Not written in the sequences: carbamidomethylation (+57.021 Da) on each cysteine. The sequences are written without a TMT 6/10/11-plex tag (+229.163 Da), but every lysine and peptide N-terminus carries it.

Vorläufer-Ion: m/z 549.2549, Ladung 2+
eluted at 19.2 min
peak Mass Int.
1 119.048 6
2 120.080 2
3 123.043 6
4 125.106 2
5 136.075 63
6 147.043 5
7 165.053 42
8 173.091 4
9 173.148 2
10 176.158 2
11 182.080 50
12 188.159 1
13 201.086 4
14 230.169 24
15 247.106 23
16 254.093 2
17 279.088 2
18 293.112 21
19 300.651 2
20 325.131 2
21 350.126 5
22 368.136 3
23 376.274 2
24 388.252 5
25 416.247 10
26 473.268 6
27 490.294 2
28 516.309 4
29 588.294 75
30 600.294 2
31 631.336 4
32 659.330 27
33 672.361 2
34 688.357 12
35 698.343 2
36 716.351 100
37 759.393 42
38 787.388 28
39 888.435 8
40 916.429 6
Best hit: WGDAGAEY
Conf.: confident
Precursor mass error: -6.9 ppm | Matched intensity: 80% | Bonds covered: 7 of 7 | Neutral mass: 1096.495 Da | Specificity: one end was not made by the enzyme
Peak identities: 182.08 = y1; 416.25 = b1; 473.27 = b2; 588.29 = b3; 659.33 = b4; 716.35 = b5; 787.39 = b6; 916.43 = b7; 293.11 = y2-H2O; 698.34 = b5-H2O; 388.25 = a1; 631.34 = a4; 688.36 = a5; 759.39 = a6; 888.44 = a7; 173.09 = internal AE-CO; 201.09 = internal AE; 136.08 = Y immonium; 230.17 = intact tag

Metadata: Digest: trypsin. MS2 fragmentation method: HCD.